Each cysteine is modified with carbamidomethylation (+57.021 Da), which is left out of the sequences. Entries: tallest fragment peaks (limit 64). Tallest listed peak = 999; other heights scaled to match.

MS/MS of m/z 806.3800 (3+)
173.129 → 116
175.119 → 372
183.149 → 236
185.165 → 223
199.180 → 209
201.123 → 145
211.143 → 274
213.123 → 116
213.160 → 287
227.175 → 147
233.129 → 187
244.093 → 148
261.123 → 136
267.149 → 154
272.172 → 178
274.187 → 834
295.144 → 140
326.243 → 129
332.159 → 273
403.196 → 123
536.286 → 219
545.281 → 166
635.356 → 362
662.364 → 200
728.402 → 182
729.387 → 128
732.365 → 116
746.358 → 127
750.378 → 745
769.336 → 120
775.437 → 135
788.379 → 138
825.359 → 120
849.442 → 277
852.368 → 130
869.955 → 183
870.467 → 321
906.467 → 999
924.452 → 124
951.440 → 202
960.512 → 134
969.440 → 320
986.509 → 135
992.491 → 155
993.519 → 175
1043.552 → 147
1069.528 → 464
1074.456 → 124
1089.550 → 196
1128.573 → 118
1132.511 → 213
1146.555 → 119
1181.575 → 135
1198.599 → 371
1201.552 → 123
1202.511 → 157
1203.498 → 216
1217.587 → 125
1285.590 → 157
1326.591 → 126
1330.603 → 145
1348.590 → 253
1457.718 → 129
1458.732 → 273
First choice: SCSPTHVTVYSEYGVDVFDVR (very strong)
Calculated monoisotopic mass: 2416.1005 Da
Mass error: +7.3 ppm
Protein's organism: Homo sapiens
Precursor neutral mass: 2416.118 Da
Identified fragments:
y8+	906.47
y2+	274.19
y6+	750.38
y9+	1069.53
y1+	175.12
y5+	635.36
b9+	969.44
y7+	849.44
b12+	1348.59
y4+	536.29
b10+	1132.51
b9-H2O+	951.44
y11+	1285.59
int(VT)	201.12
b8-H2O+	852.37
b11-H2O+	1201.55
b15-H2O++	825.36
b7+	769.34
int(VT-CO)	173.13
y6-H2O+	732.37

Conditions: The sample was prepared from Homo sapiens. Conditions of this sample: strain: OVISE; material: cultured cells; genotype: ARID1A mutant with tet-inducible wild-type ARID1A; treatment: doxycycline (ARID1A induction); dose: 1 µg/ml; time: 96 h; medium: RPMI 1640 with 10% fetal calf serum. Fragmented by HCD.